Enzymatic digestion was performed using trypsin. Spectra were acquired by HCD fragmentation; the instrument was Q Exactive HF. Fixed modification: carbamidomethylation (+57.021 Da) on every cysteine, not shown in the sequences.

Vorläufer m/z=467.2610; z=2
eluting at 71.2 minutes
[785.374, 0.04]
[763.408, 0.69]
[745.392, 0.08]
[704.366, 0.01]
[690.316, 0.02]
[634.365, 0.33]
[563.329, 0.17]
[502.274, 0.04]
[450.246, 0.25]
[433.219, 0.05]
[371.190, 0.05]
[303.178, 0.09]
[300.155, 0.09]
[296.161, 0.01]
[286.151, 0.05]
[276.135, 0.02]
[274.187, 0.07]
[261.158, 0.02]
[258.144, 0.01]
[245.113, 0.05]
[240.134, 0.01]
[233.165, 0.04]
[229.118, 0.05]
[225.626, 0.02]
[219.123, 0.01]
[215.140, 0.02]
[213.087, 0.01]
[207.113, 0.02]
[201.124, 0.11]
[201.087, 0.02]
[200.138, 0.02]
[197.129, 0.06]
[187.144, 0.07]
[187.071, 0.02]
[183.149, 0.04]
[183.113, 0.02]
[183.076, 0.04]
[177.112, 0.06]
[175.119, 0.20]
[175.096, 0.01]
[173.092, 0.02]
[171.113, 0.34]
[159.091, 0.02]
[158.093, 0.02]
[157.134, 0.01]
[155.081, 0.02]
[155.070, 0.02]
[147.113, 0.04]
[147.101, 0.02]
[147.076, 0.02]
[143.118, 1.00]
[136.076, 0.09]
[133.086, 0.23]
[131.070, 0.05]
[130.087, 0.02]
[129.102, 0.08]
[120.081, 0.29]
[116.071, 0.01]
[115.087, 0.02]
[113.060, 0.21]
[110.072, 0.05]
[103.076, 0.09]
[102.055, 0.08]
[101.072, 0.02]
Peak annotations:
y1 +R	175.119
y2 +Q	303.178
y3 +F	450.246
y4 +L	563.329
y5 +A	634.365
y6 +E	763.408
b2 +AV	171.113
b3 +E	300.155
b4 +A	371.190
y1-NH3	158.093
y2-NH3	286.151
y3-NH3	433.219
y6-H2O	745.392
a2	143.118
EA-CO internal	173.092
EA-H2O internal	183.076
EA internal	201.087
VE-CO internal	201.124
VE internal	229.118
LF-CO internal	233.165
LF internal	261.158
FQ internal	276.135
imm Q	101.072
imm E	102.055
imm F	120.081
Interpretation: AVEALFQR
Est. probability: 99%
Modifications: none | Formula: C42H68N12O12 | Precursor error: -0.6 ppm | Cleavages seen: 6 of 7 | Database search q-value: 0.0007 | Observed mass: 932.507 Da | Residues whose order the peaks leave open: A1-V2